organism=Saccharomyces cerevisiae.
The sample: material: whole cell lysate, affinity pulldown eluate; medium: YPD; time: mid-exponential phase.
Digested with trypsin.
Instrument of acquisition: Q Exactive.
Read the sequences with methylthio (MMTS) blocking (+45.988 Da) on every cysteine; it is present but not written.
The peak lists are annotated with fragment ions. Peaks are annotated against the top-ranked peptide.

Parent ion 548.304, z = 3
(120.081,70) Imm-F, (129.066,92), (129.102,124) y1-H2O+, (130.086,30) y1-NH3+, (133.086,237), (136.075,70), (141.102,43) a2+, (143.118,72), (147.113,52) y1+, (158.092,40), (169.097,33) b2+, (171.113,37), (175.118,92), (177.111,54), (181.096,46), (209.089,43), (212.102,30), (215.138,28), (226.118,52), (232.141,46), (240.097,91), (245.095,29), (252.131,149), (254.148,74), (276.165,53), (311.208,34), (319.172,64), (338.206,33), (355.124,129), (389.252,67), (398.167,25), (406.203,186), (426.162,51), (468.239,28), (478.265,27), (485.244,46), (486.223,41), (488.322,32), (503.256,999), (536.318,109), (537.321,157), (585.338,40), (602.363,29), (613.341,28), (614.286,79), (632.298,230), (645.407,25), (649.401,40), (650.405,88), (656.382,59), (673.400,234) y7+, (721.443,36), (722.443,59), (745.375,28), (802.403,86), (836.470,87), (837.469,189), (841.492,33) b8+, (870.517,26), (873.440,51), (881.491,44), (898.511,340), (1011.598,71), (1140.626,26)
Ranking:
* APAIIFIDELDAIGGK | 55%